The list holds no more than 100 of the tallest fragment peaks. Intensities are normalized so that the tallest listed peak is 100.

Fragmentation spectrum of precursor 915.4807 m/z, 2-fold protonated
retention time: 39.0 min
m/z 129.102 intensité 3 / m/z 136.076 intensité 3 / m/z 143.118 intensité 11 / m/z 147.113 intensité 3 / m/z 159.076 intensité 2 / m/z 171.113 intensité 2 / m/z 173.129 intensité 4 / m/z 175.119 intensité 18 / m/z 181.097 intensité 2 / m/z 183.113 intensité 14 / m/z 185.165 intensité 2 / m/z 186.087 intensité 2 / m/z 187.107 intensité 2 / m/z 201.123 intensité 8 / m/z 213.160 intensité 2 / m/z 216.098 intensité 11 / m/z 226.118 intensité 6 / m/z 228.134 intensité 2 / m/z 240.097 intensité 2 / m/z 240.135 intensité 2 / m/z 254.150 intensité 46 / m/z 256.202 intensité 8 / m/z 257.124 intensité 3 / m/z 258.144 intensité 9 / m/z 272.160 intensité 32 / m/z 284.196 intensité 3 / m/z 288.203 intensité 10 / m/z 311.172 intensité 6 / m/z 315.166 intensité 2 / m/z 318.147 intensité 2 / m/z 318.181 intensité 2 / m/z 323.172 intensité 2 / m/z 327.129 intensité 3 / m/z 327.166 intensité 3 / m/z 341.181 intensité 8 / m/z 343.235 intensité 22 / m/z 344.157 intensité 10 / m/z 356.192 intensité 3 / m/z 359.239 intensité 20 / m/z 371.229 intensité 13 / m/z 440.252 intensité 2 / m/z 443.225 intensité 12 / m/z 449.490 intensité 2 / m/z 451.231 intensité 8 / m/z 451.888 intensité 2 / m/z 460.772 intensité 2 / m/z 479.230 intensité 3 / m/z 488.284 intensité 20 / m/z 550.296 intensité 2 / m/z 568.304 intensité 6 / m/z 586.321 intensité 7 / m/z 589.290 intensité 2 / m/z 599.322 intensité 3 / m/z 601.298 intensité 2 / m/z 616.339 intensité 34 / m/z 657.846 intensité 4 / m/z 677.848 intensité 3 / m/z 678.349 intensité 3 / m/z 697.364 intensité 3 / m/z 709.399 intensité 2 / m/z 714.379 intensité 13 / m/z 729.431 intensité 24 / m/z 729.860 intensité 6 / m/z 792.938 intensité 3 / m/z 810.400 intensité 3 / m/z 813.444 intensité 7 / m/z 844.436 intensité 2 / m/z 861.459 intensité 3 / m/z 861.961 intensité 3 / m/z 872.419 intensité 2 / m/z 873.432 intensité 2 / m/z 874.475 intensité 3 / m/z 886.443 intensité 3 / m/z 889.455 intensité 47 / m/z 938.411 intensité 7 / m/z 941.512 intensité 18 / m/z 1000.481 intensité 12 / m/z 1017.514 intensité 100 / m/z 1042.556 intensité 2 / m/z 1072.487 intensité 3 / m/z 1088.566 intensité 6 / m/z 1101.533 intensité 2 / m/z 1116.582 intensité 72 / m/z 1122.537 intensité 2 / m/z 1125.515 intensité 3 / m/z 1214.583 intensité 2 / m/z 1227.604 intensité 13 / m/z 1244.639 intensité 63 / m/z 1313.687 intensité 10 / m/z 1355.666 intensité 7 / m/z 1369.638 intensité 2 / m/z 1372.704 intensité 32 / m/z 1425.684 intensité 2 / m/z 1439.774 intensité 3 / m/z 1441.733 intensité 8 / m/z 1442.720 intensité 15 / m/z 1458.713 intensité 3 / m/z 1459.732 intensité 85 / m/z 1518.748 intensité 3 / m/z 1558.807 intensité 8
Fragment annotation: 143.118 AV-CO internal; 159.076 SA internal; 171.113 AV internal; 173.129 a2; 175.119 y1; 183.113 b2-H2O; 187.107 VS internal; 201.123 b2; 216.098 SQ internal; 228.134 QV internal; 240.135 SAV-H2O internal; 254.150 b3-H2O; 257.124 QQ internal; 258.144 SAV internal; 272.160 b3; 288.203 y2; 315.166 VSQ internal; 343.235 a4; 344.157 SQQ internal; 356.192 QQV internal; 359.239 y3; 371.229 b4; 440.252 b5-H2O; 443.225 VSQQ internal; 488.284 y4; 568.304 b6-H2O; 586.321 b6; 599.322 y5-NH3; 616.339 y5; 677.848 y11-H2O²⁺; 678.349 y11-NH3²⁺; 714.379 b7; 729.431 y6; 813.444 b8; 872.419 y7-NH3; 889.455 y7; 941.512 b9; 1000.481 y8-NH3; 1017.514 y8; 1101.533 b10; 1116.582 y9; 1227.604 y10-NH3; 1244.639 y10; 1355.666 y11-NH3; 1372.704 y11; 1441.733 y12-H2O; 1442.720 y12-NH3; 1459.732 y12; 1558.807 y13
Peptide matches:
  LSAVSQQVQC(cam)IQEALR	secure, 99%
Modifications: carbamidomethylation on C10 | Elemental formula: C76H132N24O26S | Mass error: +0.2 ppm | Explained intensity: 83% | Backbone bonds with an ion: 14 of 15 | Protein match: Cytoplasmic dynein 1 heavy chain 1 (DYNC1H1, Q14204) | Precursor neutral mass: 1828.947 Da

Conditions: The material is from Homo sapiens. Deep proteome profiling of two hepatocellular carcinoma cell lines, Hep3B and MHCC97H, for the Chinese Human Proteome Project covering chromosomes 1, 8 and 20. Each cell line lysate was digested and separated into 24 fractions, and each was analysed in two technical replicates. Sample conditions: run type: fraction series; strain: Hep3B; material: cells; health: hepatocellular carcinoma; method: Q Exactive, data-dependent LC-MS/MS; fraction: fraction 15. Fragmented by HCD.